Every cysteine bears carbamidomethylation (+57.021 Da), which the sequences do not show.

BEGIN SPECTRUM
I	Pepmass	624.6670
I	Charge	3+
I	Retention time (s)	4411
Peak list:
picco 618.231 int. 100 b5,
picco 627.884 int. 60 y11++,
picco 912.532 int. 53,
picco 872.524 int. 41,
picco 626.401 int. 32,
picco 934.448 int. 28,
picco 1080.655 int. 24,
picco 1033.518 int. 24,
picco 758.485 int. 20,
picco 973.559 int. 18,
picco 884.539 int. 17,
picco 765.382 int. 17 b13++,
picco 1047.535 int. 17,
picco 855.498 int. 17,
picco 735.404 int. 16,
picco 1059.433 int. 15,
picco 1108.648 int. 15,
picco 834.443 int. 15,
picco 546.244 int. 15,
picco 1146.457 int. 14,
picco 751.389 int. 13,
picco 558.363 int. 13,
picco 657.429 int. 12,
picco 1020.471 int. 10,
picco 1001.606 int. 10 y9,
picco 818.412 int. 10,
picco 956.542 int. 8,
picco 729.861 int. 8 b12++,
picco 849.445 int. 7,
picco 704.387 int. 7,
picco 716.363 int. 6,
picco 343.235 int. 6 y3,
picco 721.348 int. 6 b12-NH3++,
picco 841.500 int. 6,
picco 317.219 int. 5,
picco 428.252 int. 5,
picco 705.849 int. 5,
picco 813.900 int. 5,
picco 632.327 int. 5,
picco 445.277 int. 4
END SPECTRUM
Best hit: ECGRDPRPYLLTAPVK, 90%
PTMs: only the fixed ones | Calculated mass: 1870.9724 Da | Bonds covered: 4 of 15 | Species: Toxoplasma gondii | Measured neutral mass: 1870.979 Da | Order taken from the database: E1-D5, P6-R7, P8-T12, P14-K16
Probable second peptide in the scan: GDTTNTVLQGLK, 2+, precursor 623.84. Ions: y3 317.219, y4 445.277, y5 558.363, y6 657.429, y8 872.524

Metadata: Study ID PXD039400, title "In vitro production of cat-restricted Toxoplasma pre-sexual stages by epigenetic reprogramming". Species in the dataset: Homo sapiens and Toxoplasma gondii RH. Recorded for this sample: strain: RH AP2XII-1 mAID / AP2XI-2 mAID; material: infected human foreskin fibroblast cells; genotype: AP2XII-1 and AP2XI-2 conditional double knockdown (auxin-inducible degron); treatment: indole-3-acetic acid (AP2 depletion); time: 48 h; medium: DMEM with 10% fetal bovine serum. Proteins were cut into peptides with trypsin. Instrument: Q Exactive HF.